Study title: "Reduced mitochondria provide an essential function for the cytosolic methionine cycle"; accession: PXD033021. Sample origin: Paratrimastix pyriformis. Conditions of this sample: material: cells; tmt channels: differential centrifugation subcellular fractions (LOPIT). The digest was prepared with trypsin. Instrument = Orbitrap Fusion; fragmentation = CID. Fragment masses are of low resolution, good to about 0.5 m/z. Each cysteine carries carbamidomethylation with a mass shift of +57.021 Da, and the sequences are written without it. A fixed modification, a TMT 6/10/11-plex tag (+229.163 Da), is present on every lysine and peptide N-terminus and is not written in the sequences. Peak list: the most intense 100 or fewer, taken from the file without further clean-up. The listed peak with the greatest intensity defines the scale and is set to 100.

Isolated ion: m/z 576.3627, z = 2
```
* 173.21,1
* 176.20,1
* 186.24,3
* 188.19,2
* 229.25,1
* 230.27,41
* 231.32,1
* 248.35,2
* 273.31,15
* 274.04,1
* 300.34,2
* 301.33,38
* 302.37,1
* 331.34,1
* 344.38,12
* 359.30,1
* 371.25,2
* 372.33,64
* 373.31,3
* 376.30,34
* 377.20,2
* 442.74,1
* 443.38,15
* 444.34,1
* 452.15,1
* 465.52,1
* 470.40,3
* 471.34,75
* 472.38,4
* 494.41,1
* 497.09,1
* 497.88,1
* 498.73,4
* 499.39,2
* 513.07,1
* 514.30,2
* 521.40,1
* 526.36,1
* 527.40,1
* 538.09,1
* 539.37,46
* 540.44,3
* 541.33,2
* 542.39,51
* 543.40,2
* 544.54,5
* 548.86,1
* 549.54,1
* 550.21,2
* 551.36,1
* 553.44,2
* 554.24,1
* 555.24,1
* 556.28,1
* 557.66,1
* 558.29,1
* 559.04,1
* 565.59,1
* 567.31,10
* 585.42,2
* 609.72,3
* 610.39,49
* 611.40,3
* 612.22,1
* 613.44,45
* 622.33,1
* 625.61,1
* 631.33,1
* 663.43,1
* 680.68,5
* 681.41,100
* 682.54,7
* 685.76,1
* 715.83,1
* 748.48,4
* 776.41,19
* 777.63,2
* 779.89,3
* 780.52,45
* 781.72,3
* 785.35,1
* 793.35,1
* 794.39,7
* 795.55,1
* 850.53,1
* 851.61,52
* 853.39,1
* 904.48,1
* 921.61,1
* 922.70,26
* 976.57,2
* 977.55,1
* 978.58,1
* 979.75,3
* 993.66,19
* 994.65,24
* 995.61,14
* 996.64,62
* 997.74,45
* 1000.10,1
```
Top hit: AAVAAYK [confident]
Elemental formula: C48[13C]8H92N10[15N]2O13
Calculated monoisotopic mass: 1150.7116 Da
Mass error: -0.6 ppm
Protein: YgeY family selenium metabolism-linked hydrolase (PAPYR_7431, A0ABQ8UGZ3)
Protein positions: 402-408
Precursor neutral mass: 1150.711 Da
Fragment matches:
y(4)	681.41
b(3)	471.34
b(2)	372.33
y(6)	851.61
b(4)	542.39
y(3)	610.39
y(2)	539.37
b(5)	613.44
y(5)	780.52
b(1)	301.33
y(1)	376.30
b(6)	776.41
a(1)	273.31
a(3)	443.38
a(2)	344.38
prec-H2O 2+	567.31
y(4) iso1	682.54
b(3) iso1	472.38
a(6)	748.48
b(2) iso1	373.31
y(3) iso1	611.40
y(2) iso1	540.44
a(4)	514.30
a(5)	585.42
y(1) iso1	377.20
b(4) iso1	543.40